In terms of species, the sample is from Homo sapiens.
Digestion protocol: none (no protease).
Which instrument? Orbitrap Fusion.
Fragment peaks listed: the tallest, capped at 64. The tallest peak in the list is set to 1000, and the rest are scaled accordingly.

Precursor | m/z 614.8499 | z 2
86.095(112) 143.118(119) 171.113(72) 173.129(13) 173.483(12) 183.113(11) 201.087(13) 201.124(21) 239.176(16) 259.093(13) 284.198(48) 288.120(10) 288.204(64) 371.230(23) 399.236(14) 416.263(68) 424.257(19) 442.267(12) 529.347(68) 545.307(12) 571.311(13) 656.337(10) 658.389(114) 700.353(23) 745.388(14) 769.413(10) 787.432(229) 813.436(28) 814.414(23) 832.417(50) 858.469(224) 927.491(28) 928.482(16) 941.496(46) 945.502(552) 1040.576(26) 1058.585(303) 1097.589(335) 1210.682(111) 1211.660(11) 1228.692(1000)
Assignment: GILSAEELQRL [very strong]
PTMs: none
Elemental formula: C53H93N15O18
Monoisotopic mass: 1227.6823 Da
Mass error: +2.4 ppm
Explained intensity: 93%
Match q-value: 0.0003
Organism: Homo sapiens
Stretches of unproven order: G1-I2
Fragment ions: 86.095 = imm L/I, 143.118 = a2, 171.113 = b2, 173.129 = LS-CO internal, 183.113 = LS-H2O internal, 201.087 = AE internal, 201.124 = LS internal, 259.093 = EE internal, 284.198 = b3, 288.120 = SAE internal, 288.204 = y2, 371.230 = b4, 399.236 = y3-NH3, 416.263 = y3, 424.257 = b5-H2O, 442.267 = b5, 529.347 = y4, 571.311 = b6, 658.389 = y5, 700.353 = b7, 787.432 = y6, 813.436 = b8, 858.469 = y7, 927.491 = y8-H2O, 928.482 = y8-NH3, 941.496 = b9, 945.502 = y8, 1040.576 = y9-H2O, 1058.585 = y9, 1097.589 = b10, 1228.692 = prec